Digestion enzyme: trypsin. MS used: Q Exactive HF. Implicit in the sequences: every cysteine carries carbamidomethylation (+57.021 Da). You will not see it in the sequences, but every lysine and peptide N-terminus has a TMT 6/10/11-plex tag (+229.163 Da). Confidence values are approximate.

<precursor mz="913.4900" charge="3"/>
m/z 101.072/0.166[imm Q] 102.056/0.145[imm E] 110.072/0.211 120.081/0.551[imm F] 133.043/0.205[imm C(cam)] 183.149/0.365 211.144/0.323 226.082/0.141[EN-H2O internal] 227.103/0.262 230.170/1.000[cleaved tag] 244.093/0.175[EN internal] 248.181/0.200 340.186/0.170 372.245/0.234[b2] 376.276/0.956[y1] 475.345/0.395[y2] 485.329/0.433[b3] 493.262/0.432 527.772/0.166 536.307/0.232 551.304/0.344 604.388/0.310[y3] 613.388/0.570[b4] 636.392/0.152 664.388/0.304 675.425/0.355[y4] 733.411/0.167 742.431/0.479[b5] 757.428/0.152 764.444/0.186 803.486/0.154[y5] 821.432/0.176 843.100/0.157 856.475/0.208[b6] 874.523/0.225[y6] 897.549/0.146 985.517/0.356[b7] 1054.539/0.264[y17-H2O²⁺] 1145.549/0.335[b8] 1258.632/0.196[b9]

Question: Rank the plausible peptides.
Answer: AALQENECLLASSTFAQAEVK, 0.99

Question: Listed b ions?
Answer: b2, b3, b4, b5, b6, b7, b8 and b9.

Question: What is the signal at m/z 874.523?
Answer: For m/z 874.523, the assignment is y6: the last 6 residues (AQAEVK), charge 1+.